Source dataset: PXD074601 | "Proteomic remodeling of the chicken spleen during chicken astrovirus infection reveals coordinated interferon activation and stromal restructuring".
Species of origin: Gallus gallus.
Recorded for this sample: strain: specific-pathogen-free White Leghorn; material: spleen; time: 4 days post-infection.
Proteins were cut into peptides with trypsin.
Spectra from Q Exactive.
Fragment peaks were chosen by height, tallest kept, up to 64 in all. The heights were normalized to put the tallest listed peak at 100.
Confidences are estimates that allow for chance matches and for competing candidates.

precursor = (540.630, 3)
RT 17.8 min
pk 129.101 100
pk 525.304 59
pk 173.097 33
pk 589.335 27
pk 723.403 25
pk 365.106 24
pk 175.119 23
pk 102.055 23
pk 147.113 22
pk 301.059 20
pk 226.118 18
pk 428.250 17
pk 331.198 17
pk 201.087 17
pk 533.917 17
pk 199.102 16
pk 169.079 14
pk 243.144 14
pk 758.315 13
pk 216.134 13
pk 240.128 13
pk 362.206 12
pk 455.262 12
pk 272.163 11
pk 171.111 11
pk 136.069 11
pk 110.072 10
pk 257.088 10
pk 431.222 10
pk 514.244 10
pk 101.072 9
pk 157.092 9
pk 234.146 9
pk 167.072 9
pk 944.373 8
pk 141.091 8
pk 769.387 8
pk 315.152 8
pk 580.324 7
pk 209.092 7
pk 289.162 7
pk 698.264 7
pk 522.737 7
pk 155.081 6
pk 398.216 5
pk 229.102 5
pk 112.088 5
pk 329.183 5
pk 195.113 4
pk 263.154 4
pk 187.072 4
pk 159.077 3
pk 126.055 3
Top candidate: AENKPAASKPTPPPSK (confidence 0.99)
Elemental formula: C71H118N20O23 | Neutral mass: 1618.868 Da | Order not shown by the fragments: A1-E2, N3-K4, P5-S8, P10-T11
Fragment matches:
pk 129.101 100 [y(1)-H2O]
pk 525.304 59 [y(5)]
pk 173.097 33 [unknown]
pk 589.335 27 [y(12)++]
pk 723.403 25 [y(7)]
pk 365.106 24 [unknown]
pk 175.119 23 [unknown]
pk 102.055 23 [immonium E]
pk 147.113 22 [y(1)]
pk 301.059 20 [unknown]
pk 226.118 18 [unknown]
pk 428.250 17 [y(4)]
pk 331.198 17 [y(3)]
pk 201.087 17 [b(2)]
pk 533.917 17 [unknown]
pk 199.102 16 [unknown]
pk 169.079 14 [unknown]
pk 243.144 14 [unknown]
pk 758.315 13 [unknown]
pk 216.134 13 [y(2)-H2O]
pk 240.128 13 [unknown]
pk 362.206 12 [y(7)++]
pk 455.262 12 [internal PAASK]
pk 272.163 11 [unknown]
pk 171.111 11 [unknown]
pk 136.069 11 [unknown]
pk 110.072 10 [unknown]
pk 257.088 10 [unknown]
pk 431.222 10 [unknown]
pk 514.244 10 [unknown]
pk 101.072 9 [unknown]
pk 157.092 9 [unknown]
pk 234.146 9 [y(2)]
pk 167.072 9 [unknown]
pk 944.373 8 [unknown]
pk 141.091 8 [unknown]
pk 769.387 8 [b(8)]
pk 315.152 8 [unknown]
pk 580.324 7 [y(12)-H2O++]
pk 209.092 7 [unknown]
pk 289.162 7 [unknown]
pk 698.264 7 [unknown]
pk 522.737 7 [unknown]
pk 155.081 6 [unknown]
pk 398.216 5 [unknown]
pk 229.102 5 [unknown]
pk 112.088 5 [unknown]
pk 329.183 5 [unknown]
pk 195.113 4 [unknown]
pk 263.154 4 [y(5)++]
pk 187.072 4 [unknown]
pk 159.077 3 [unknown]
pk 126.055 3 [unknown]